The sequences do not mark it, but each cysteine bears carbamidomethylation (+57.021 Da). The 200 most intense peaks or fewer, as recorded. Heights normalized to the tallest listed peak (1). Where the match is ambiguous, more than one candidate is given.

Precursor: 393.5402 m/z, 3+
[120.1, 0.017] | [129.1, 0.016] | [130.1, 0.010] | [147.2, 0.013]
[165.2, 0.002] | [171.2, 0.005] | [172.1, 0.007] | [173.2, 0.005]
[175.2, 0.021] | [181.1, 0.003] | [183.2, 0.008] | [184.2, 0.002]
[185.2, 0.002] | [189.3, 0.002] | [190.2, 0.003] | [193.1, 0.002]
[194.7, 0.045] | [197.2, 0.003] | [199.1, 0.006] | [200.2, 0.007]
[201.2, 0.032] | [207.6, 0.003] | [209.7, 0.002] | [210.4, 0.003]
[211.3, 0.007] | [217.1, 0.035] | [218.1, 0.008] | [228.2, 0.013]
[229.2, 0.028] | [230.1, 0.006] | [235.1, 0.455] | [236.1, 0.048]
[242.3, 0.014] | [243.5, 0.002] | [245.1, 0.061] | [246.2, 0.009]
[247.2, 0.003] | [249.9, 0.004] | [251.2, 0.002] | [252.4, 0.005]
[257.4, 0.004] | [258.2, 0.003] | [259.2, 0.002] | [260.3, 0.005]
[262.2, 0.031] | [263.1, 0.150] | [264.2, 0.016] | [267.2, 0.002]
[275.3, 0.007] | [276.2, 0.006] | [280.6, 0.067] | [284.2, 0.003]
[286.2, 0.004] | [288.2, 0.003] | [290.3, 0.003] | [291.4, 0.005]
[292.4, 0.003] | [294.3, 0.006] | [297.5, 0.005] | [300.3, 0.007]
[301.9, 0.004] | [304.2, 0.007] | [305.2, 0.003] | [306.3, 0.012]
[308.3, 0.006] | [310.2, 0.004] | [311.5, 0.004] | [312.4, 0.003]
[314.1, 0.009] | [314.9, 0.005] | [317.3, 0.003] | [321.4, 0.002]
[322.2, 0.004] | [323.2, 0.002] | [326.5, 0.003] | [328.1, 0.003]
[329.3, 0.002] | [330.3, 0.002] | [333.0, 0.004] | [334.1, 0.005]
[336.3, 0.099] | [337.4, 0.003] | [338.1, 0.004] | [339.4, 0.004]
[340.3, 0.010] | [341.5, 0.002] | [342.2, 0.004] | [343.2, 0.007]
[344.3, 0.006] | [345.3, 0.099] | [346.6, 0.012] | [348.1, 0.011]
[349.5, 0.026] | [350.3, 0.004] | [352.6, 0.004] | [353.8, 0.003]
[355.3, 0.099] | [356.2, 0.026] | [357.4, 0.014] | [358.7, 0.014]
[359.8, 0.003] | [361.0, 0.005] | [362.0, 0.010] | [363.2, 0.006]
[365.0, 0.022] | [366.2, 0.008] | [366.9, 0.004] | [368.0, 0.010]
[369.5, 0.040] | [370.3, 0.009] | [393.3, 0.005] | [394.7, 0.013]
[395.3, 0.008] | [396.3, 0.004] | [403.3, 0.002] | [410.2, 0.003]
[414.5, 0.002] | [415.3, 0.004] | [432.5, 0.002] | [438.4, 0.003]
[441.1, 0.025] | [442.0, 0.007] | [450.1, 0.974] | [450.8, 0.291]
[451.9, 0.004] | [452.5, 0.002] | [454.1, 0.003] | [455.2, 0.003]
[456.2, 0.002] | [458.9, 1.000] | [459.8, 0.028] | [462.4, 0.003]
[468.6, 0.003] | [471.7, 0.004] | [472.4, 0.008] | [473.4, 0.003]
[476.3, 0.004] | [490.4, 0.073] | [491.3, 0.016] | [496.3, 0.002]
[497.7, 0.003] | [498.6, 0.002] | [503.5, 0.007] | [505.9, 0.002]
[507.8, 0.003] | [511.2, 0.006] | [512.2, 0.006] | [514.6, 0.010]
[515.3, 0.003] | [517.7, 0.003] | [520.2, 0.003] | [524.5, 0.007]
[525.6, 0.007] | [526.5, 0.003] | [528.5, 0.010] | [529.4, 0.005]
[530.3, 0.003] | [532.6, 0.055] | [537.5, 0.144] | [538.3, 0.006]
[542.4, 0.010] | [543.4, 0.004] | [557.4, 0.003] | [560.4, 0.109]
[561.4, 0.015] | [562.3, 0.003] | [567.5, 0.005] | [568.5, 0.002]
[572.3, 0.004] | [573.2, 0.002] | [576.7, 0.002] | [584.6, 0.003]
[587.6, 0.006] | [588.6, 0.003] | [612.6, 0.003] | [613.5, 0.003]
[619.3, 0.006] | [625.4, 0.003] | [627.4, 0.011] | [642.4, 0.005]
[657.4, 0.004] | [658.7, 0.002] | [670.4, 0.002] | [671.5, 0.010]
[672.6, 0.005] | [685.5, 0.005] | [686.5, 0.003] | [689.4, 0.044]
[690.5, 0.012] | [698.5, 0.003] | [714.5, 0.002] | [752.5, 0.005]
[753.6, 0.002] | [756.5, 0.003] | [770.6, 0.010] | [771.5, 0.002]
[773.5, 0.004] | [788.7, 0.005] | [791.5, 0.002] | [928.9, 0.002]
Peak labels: 458.9 [y8^2], 235.1 [a2], 263.1 [b2], 560.4 [y5], 336.3 [y6-18^2], 345.3 [y6^2], 355.3 [y9^3], 490.4 [b4], 280.6 [y5^2], 245.1 [b2-18], 532.6 [y9^2], 194.7 [y3^2], 689.4 [y6], 491.3 [b4 M+1], 561.4 [y5 M+1], 690.5 [y6 M+1]
Peptide: DFQVEGDLKK
Posterior probability: 98%
Close rivals: none
Mods: none
Monoisotopic mass: 1177.5979 Da
Precursor mass error: +0.7 ppm
Bonds covered: 5 of 9
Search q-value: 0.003
Protein: Small ribosomal subunit protein uS8 (rpsH, Q601K0)
Residues: 49-58
Measured neutral mass: 1177.599 Da

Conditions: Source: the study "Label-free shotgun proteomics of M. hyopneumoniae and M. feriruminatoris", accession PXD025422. The study's record names Mesomycoplasma hyopneumoniae 232 and Mycoplasma feriruminatoris. Conditions of this sample: strain: 232; material: cells; medium: Hayflick medium without glucose with 0.5% sodium pyruvate; time: 48 h growth. The proteins underwent trypsin digestion. The measurements used LTQ Orbitrap Velos as the mass spectrometer and CID for fragmentation. MS2 resolution: low (0.5 m/z tolerance).